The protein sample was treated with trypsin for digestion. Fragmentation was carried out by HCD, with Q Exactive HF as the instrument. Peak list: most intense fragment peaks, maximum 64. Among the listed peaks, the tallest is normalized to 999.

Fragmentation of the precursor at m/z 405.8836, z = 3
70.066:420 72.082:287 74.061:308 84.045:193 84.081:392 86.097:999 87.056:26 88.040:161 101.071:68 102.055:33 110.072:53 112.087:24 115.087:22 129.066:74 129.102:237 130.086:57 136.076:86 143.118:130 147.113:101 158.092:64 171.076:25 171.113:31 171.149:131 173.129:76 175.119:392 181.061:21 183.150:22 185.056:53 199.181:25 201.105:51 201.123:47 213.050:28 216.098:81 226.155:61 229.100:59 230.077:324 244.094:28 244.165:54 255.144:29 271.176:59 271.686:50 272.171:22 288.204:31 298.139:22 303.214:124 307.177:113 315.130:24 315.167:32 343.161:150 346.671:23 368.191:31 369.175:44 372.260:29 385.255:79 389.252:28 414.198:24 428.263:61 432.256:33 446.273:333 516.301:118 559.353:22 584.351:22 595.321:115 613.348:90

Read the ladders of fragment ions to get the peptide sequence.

For the precursor at m/z 405.8836 in charge state 3+, the neutral mass is 1214.629 Da.

y ladder as read from the C-terminus, with water plus a proton (19.018) as the base:
y1 175.119: +156.101 = R
y2 288.204: +113.085 = L/I
y3 389.252: +101.048 = T
y4 446.273: +57.021 = G
y5 559.353: +113.080 = L/I
MH+ minus the last y ion: 656.28 = a gap of unknown composition

With a proton (1.007) as the starting point, the b ladder from the N-terminus reads:
b2 230.077: +229.070 = a gap that fits D + N (order open)
b3 343.161: +113.084 = L/I
b4 414.198: +71.037 = A

Between the cleavages of b 414.198 and y 559.353, by the precursor mass: 243.09 = a gap that fits D + Q, or E + N, or G + W (order open)

These singly charged ions give only part of the sequence: {229.070}LA{243.09}LGTLR. I and L are not distinguished.

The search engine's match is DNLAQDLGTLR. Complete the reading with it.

DN weighs 229.070, for the gap of 229.070.
QD weighs 243.086, for the gap of 243.09.
Peptide mass: 1214.626 Da (calculated).

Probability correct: 99%
Ions assigned: 86.097: immonium L/I, 175.119: y1, 446.273: y4, 230.077: b2, 74.061: immonium T, 84.045: immonium Q-NH3, 88.040: a1, 343.161: b3, 101.071: immonium Q, 158.092: y1-NH3, 428.263: y4-H2O, 271.176: y2-NH3, 315.167: a3, 288.204: y2, 213.050: b2-NH3, 389.252: y3, 87.056: immonium N, 414.198: b4, 315.130: internal AQD, 112.087: immonium R-NH3, 559.353: y5